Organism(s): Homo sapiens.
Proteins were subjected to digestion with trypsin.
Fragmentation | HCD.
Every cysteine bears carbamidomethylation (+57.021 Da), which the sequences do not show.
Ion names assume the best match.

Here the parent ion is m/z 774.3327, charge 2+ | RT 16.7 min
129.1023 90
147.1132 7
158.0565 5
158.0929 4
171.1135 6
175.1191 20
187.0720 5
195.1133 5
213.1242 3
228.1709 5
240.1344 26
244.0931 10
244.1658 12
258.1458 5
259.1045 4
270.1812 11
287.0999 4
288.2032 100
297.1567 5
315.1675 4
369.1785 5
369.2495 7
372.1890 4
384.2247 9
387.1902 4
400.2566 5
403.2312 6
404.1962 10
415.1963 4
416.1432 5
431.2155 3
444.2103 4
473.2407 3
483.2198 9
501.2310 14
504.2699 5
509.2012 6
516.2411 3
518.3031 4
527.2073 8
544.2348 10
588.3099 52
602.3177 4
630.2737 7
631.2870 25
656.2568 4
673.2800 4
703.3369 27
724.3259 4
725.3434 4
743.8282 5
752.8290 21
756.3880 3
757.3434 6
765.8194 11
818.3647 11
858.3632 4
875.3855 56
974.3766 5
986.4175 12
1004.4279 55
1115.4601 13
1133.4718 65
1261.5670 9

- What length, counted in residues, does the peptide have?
  It has 14 residues.

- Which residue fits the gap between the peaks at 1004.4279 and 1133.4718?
  A gap of 129.0439 fits glutamate (E), residue mass 129.0426.

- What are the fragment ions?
  175.1191 y1 +R
288.2032 y2 +L
403.2312 y3 +D
588.3099 y5 +GQ
703.3369 y6 +D
818.3647 y7 +D
875.3855 y8 +G
1004.4279 y9 +E
1133.4718 y10 +E
1261.5670 y11 +K
631.2870 y11++
724.3259 y13++ +GE
158.0565 b2 +(+43.01)-GG
287.0999 b3 +E
415.1963 b4 +K
544.2348 b5 +E
673.2800 b6 +E
158.0929 y1-NH3
858.3632 y8-NH3
986.4175 y9-H2O
1115.4601 y10-H2O
527.2073 b5-NH3
656.2568 b6-NH3
259.1045 a3
516.2411 a5
765.8194 prec-NH3++
187.0720 int(GE)
240.1344 int(EK-H2O)
244.0931 int(QD)
258.1458 int(EK)
297.1567 int(GEK-H2O)
315.1675 int(GEK)
369.1785 int(EKE-H2O)
387.1902 int(EKE)
416.1432 int(DDGQ)
444.2103 int(GEKE)

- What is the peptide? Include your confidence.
  #1 (+43.01)-GGEKEEGDDGQDLR (99%)

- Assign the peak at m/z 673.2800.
  What appears at m/z 673.2800 is b6, namely the first 6 residues (GGEKEE), charge 1+.

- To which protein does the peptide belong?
  A-kinase anchor protein 13 (AKAP13, Q12802), residues 2481 to 2494.